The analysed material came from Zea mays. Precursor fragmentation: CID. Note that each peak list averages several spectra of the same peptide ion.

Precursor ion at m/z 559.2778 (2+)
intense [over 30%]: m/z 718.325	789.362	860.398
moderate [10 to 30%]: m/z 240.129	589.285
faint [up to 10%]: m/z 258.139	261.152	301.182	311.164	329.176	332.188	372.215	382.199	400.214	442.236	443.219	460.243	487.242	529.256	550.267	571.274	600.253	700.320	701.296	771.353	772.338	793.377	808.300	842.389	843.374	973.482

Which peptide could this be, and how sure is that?
GSLAAEEQANK, 99%

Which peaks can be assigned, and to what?
789.362	y7
860.398	y8
718.325	y6
589.285	y5
240.129	b3-H2O
258.139	b3
973.482	y9
843.374	y8-NH3
460.243	y4
772.338	y7-NH3
550.267	precursor-H2O^2
332.188	y3
329.176	b4
700.320	y6-H2O
443.219	y4-NH3
261.152	y2
771.353	y7-H2O
400.214	b5
571.274	y5-H2O
311.164	b4-H2O
301.182	a4
372.215	a5
842.389	y8-H2O
487.242	y9^2
701.296	y6-NH3
382.199	b5-H2O
442.236	y4-H2O
529.256	b6

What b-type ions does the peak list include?
b3, b4, b5 and b6.

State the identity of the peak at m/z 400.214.
You are looking at b5 at m/z 400.214, which corresponds to the first 5 residues (GSLAA), charge 1+.

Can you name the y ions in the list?
y2, y3, y4, y5, y6, y7, y8 and y9.